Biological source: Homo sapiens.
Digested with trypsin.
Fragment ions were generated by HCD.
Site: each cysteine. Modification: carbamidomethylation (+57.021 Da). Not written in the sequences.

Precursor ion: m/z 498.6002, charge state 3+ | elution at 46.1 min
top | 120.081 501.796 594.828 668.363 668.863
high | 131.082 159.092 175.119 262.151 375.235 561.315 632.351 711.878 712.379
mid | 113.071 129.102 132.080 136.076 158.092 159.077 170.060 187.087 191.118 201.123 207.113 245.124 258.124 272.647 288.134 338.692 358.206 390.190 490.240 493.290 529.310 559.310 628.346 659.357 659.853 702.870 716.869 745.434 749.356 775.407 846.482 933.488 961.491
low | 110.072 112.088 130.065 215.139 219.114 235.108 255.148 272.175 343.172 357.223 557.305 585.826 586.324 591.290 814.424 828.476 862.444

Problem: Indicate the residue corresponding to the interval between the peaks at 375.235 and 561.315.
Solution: gap=186.080; residue=tryptophan (W); residue mass=186.079

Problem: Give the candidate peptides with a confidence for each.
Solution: ASFADRTLAWISR
How sure: high, 99%
Lower-ranked matches: none found

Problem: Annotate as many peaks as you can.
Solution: 112.09: immonium R-NH3; 120.08: immonium F; 131.08: a2; 158.09: y1-NH3; 159.08: b2; 159.09: immonium W; 175.12: y1; 191.12: FA-CO internal; 201.12: IS internal; 207.11: SF-CO internal; 215.14: TL internal; 219.11: FA internal; 235.11: SF internal; 245.12: y2-NH3; 258.12: AW internal; 262.15: y2; 272.65: y4-NH3++; 288.13: b3-H2O; 343.17: ADR internal; 357.22: y3-H2O; 358.21: y3-NH3; 375.24: y3; 490.24: FADR internal; 501.80: y8++; 559.31: y9++; 561.32: y4; 585.83: y10-H2O++; 586.32: y10-H2O++ 13C; 594.83: y10++; 632.35: y5; 659.36: y11-H2O++; 659.85: y11-NH3++; 668.36: y11++; 668.86: y11++ 13C; 702.87: y12-H2O++; 711.88: y12++; 712.38: y12++ 13C; 745.43: y6; 749.36: b7; 828.48: y7-H2O; 846.48: y7; 862.44: b8; 933.49: b9